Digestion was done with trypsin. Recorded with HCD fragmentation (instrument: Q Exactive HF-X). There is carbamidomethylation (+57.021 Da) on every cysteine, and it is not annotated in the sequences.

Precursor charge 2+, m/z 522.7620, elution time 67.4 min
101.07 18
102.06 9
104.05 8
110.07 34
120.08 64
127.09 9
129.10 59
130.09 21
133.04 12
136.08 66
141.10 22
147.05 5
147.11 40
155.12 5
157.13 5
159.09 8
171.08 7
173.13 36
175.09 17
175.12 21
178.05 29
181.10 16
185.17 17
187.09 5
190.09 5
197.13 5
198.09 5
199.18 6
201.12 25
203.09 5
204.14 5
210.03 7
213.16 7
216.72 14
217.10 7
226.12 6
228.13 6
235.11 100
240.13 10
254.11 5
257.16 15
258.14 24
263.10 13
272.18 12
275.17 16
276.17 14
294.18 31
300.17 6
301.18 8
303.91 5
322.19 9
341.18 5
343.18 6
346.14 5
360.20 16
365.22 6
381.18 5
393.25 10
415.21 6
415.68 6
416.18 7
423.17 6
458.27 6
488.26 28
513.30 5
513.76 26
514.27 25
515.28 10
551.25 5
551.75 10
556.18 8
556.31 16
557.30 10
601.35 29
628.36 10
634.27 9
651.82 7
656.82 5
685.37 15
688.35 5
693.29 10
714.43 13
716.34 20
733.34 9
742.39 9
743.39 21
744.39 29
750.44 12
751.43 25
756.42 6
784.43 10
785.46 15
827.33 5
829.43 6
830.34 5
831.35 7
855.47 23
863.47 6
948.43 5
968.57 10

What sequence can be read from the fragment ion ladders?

With m/z 522.7620 and charge 2+, the precursor has a neutral mass of 1043.509 Da.

The y-ion series, read from the C-terminus, with a start of 19.018 (water plus a proton):
y1 147.11: +128.09 = K
y2 294.18: +147.07 = F
y3 393.25: +99.07 = V
y4 556.31: +163.06 = Y
y5 716.34: +160.03 = C(+57.02)
y6 829.43: +113.09 = L/I
Last y ion to whole peptide (MH+): 215.09 = maybe N + T, or Q + S; order not shown

Combined: (215.09 Da)LCYVFK. These steps give only the mass of each gap. L stands for leucine or isoleucine, which have the same mass.

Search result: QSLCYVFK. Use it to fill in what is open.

215.09 = QS (calculated 215.091)
The peptide's calculated mass is 1043.511 Da.

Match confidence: 0.99
Matched peaks: {"147.11": "y1", "294.18": "y2", "393.25": "y3", "556.31": "y4", "716.34": "y5", "829.43": "y6", "129.10": "y1-H2O", "130.09": "y1-NH3", "276.17": "y2-H2O", "198.09": "b2-H2O", "634.27": "b5-H2O", "733.34": "b6-H2O", "101.07": "a1", "513.76": "p-H2O++", "423.17": "internal CYV", "120.08": "Imm-F", "133.04": "Imm-C(cam)", "136.08": "Imm-Y"}
Likely interfering peptide: LSRQEAVALLQGQR, charge 3, m/z 523.63; its peaks: y1 175.12, b2 201.12, y3 360.20, y4 488.26, b6 685.37, b8 855.47